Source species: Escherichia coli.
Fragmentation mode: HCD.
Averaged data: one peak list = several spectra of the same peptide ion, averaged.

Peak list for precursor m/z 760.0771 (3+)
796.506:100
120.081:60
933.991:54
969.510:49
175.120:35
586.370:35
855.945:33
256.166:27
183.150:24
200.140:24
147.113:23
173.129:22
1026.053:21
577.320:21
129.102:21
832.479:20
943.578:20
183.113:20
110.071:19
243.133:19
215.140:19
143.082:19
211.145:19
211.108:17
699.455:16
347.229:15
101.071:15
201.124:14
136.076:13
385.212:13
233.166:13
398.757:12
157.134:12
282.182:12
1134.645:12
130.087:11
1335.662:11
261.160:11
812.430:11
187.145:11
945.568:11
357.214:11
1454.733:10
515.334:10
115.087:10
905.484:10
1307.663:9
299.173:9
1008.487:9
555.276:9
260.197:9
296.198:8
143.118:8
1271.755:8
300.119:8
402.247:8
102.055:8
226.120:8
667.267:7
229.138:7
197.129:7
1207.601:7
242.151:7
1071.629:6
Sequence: LNLAGVSGSADLSQFPIALVQR with a sodium ion in place of a proton (+21.982 Da); the site is not settled
Probability: 0.99
Close rivals: none in contention
Marked peaks:
796.506 y(7)
120.081 immonium F
933.991 y(18)^2+
969.510 y(19)^2+
175.120 y(1)
586.370 y(5)
855.945 y(16)^2+
183.150 int(PI-CO)
200.140 a(2)
173.129 int(LS-CO)
1026.053 y(20)^2+
943.578 y(8)
183.113 int(LS-H2O)
211.145 int(PI)
211.108 b(2)-NH3
699.455 y(6)
101.071 immonium Q
201.124 int(LS)
398.757 y(7)^2+
282.182 int(PIA)
1335.662 b(14)
812.430 y(15)^2+
515.334 y(4)
905.484 y(17)^2+
1307.663 a(14)
299.173 int(NLA)
1271.755 y(11)
402.247 y(3)
1207.601 b(13)
242.151 int(LAG)
1071.629 y(9)